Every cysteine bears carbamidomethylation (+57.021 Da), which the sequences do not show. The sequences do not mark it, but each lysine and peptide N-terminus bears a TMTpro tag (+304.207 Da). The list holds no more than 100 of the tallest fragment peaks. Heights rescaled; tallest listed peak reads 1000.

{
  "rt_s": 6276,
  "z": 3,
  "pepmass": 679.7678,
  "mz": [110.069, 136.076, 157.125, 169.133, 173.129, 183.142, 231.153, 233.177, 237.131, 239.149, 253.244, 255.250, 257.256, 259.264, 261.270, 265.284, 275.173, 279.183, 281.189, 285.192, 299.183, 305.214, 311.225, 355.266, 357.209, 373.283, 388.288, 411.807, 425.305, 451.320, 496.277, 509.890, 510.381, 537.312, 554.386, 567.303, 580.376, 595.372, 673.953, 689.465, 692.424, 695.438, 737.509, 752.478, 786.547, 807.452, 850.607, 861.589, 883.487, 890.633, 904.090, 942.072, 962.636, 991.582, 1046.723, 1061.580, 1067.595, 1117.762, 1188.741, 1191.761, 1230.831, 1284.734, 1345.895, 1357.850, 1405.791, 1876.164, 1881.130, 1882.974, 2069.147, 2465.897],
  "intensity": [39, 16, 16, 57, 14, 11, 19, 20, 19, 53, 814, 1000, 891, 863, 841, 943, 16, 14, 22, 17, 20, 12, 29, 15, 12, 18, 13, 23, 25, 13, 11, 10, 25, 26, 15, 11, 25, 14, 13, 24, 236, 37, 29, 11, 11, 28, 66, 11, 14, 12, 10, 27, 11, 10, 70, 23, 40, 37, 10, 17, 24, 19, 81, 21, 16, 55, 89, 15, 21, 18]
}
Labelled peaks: 451.320 y1, 595.372 y3, 692.424 y4, 807.452 y5, 991.582 y7, 737.509 b1, 850.607 b2, 1046.723 b4, 1117.762 b5, 1230.831 b6, 1345.895 b7, 537.312 y8-NH3^2, 305.214 cleaved tag
Sequence: KLPVALDPGSK
Assignment confidence: 90%
PTMs: only the fixed ones
Calculated monoisotopic mass: 2036.2815 Da
Cleavages seen: 8 of 10
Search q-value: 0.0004
Protein: Dolichyl-diphosphooligosaccharide--protein glycosyltransferase subunit 1 (Rpn1, G3HID0)
Neutral mass: 2036.282 Da
Stretches of unproven order: P3-V4, G9-S10

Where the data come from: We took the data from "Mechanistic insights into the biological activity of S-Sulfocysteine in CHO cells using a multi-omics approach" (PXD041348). The sample material stems from Cricetulus griseus. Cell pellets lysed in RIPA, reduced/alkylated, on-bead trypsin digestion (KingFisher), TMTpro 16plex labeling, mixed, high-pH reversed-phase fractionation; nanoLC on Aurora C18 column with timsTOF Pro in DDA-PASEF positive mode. Enzyme used for proteolysis: trypsin. Instrument of acquisition: timsTOF Pro.